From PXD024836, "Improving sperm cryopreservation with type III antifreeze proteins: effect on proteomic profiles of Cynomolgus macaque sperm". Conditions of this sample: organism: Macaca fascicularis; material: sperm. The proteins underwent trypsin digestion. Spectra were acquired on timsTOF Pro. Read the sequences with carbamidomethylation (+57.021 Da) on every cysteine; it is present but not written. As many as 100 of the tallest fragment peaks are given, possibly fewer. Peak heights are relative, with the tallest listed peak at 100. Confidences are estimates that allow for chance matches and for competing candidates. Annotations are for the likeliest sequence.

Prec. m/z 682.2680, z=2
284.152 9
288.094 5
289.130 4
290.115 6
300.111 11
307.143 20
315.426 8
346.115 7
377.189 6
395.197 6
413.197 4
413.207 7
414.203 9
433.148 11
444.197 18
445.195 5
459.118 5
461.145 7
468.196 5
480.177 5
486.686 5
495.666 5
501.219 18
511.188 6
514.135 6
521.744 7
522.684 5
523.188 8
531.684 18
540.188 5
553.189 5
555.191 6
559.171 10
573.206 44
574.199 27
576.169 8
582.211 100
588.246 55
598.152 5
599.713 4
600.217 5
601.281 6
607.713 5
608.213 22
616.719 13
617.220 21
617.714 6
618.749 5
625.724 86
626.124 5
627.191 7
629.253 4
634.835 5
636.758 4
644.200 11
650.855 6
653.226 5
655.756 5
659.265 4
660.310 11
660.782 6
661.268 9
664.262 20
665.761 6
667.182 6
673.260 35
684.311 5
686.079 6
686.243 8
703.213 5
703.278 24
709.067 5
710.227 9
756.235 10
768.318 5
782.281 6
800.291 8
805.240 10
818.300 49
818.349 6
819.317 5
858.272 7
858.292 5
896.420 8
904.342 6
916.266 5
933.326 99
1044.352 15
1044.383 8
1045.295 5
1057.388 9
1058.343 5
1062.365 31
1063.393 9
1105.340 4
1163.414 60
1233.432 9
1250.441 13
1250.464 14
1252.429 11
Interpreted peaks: y10²⁺ at 582.211 | y8 at 933.326 | y11²⁺ at 625.724 | y10 at 1163.414 | y5 at 588.246 | y7 at 818.300 | y10-H2O²⁺ at 573.206 | precursor-H2O²⁺ at 673.260 | y9 at 1062.365 | y6 at 703.278 | y11-NH3²⁺ at 617.220 | y2 at 307.143 | y4 at 501.219 | y3 at 444.197 | y9²⁺ at 531.684 | y9-H2O at 1044.352 | y11 at 1250.464 | y11-H2O²⁺ at 616.719 | b10 at 1057.388 | b6 at 661.268 | y11-NH3 at 1233.432 | b3-H2O at 284.152 | y6-NH3 at 686.243 | y7-H2O at 800.291 | int(TEDD) at 461.145 | y2-NH3 at 290.115 | b11-H2O²⁺ at 600.217 | y9-H2O²⁺ at 522.684 | y2-H2O at 289.130 | b4-H2O at 413.197
Proposed sequence: LSTEDDDSGHCK [0.99]
Modified residues: only the fixed ones; Formula: C52H82N16O25S; Theoretical neutral mass: 1362.5358 Da; Explained intensity: 62%; Neutral mass: 1362.521 Da; Specificity: one end was not made by the enzyme